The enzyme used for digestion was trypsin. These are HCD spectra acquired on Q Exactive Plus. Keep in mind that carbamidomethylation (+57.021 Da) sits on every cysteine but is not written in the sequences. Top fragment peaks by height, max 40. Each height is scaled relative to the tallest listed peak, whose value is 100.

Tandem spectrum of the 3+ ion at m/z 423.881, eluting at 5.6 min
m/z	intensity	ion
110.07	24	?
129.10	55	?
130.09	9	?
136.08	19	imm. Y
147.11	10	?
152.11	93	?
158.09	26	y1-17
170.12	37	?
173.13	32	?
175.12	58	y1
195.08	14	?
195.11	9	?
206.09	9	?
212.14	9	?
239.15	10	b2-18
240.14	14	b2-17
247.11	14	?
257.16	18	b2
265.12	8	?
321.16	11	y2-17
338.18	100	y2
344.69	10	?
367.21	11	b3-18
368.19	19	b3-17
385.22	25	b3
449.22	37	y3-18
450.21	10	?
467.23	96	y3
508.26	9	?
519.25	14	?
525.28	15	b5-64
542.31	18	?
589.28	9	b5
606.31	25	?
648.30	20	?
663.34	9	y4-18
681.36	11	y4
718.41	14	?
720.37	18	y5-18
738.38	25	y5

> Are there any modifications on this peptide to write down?
Yes (oxidation on M4 and hydroxyisobutyrylation on K6).

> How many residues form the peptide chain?
It has 9 residues.

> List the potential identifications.
KQQM[Oxidation]GK[hydroxyisobutyryl]EYR
Assignment confidence: 90%

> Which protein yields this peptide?
14-3-3 protein beta/alpha (Ywhab, Q9CQV8), residues 77 to 85.

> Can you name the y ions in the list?
y1, y2, y3, y4 and y5.